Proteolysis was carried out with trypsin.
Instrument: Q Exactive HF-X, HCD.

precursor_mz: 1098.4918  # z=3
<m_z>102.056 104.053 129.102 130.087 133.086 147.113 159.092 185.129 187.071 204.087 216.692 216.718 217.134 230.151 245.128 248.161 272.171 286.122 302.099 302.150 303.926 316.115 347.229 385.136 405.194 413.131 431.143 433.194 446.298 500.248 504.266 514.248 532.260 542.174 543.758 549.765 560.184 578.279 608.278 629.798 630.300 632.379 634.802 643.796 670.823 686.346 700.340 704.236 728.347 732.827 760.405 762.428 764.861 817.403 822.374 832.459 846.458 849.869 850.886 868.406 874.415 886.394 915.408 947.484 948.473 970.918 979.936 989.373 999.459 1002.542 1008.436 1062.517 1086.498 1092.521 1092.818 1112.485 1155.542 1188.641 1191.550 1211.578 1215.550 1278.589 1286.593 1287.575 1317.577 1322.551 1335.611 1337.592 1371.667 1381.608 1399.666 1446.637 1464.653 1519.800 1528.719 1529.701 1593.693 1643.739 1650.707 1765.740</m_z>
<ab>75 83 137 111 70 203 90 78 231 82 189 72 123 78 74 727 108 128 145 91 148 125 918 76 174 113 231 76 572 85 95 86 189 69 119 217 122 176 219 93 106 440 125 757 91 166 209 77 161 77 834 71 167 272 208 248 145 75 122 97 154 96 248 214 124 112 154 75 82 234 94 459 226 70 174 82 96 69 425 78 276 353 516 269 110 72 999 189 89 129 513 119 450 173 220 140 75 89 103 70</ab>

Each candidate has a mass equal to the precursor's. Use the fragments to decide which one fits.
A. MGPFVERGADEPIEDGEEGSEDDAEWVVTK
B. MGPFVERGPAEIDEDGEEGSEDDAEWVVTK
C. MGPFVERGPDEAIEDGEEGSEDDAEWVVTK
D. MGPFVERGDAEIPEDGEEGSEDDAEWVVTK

C
A count of matched b and y ions gives 34 for A, 32 for B, 38 for C and 32 for D.

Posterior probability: 0.99
Peak assignments:
immonium E 102.056
immonium M 104.053
y1-H2O 129.102
y1-NH3 130.087
y1 147.113
immonium W 159.092
internal AI 185.129
internal GE 187.071
internal PF-CO 217.134
y2-H2O 230.151
internal PF 245.128
y2 248.161
b3 286.122
internal EDG 302.099
internal GPF 302.150
internal DEA 316.115
y3 347.229
a4 405.194
internal EDGE 431.143
b4 433.194
y4 446.298
a5 504.266
b5-H2O 514.248
b5 532.260
b10 2+ 543.758
b11 2+ 608.278
y5 632.379
b12 2+ 643.796
b13 2+ 700.340
y13 2+ 732.827
b14 2+ 764.861
b7 817.403
b15 2+ 822.374
y7 832.459
b16 2+ 850.886
b8 874.415
b17 2+ 915.408
y8 947.484
b18-H2O 2+ 970.918
b18 2+ 979.936
b19 2+ 1008.436
y9 1062.517
b10 1086.498
p-NH3 3+ 1092.818
y10 1191.550
b11 1215.550
y11 1278.589
b12 1286.593
b25-H2O 2+ 1322.551
y12 1335.611
a13 1371.667
y25 2+ 1381.608
b13 1399.666
y13-H2O 1446.637
y13 1464.653
b14 1528.719
y14 1593.693
b15 1643.739
y15 1650.707
y16 1765.740